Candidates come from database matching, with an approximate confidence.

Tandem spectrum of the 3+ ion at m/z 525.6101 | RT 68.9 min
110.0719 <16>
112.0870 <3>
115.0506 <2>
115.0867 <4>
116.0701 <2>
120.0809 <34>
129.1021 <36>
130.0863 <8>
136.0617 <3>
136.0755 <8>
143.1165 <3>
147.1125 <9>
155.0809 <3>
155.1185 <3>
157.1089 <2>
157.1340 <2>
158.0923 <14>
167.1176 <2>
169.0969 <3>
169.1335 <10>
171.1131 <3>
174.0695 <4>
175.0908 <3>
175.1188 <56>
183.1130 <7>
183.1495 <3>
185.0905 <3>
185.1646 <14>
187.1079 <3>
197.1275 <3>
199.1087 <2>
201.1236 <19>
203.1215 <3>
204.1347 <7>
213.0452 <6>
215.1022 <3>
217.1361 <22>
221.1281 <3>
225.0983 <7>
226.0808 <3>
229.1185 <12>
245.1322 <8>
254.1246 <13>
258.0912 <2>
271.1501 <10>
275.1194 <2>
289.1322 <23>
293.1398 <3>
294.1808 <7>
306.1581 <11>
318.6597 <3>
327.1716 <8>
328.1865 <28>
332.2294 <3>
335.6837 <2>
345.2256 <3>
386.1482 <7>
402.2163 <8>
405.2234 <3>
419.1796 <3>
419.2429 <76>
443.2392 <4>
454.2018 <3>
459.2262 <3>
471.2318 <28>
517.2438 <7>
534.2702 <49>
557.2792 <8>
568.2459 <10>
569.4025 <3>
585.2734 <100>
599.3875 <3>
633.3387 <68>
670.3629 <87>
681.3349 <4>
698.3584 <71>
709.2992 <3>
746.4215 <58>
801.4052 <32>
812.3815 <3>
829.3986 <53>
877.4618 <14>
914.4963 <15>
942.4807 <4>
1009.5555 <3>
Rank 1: NRAENLMIVDLMR, 0.99
Calculated mass: 1573.8069 Da; Share of listed intensity explained: 76%; Backbone bonds with an ion: 10 of 12; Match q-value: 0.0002; Measured neutral mass: 1573.808 Da; Residues whose order the peaks leave open: N1-R2, A3-E4
Explained peaks:
imm R-17	112.0870
y1-18	157.1089
y1-17	158.0923
y1	175.1188
int(VD-28)	187.1079
int(DL-28)	201.1236
int(VD)	215.1022
int(LM-28)	217.1361
int(DL)	229.1185
int(LM)	245.1322
b2-17	254.1246
b2	271.1501
y2-17	289.1322
b5^2	293.1398
y2	306.1581
int(IVD)	328.1865
y3-17	402.2163
y3	419.2429
a4	443.2392
b4-17	454.2018
int(MIVD)	459.2262
b4	471.2318
y4-17	517.2438
y4	534.2702
a5	557.2792
b5-17	568.2459
b5	585.2734
y5	633.3387
a6	670.3629
b6-17	681.3349
b6	698.3584
y6	746.4215
a7	801.4052
b7	829.3986
y7	877.4618
b8	942.4807

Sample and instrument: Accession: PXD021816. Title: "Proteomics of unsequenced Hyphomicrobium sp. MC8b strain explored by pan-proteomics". Biological source: Hyphomicrobium sp. MC8b. Sample details: strain: MC8b; material: cells; medium: mineral minimal medium; time: exponential phase; genome: PRJEB40967. The sample was digested using trypsin. Acquired on Q Exactive HF.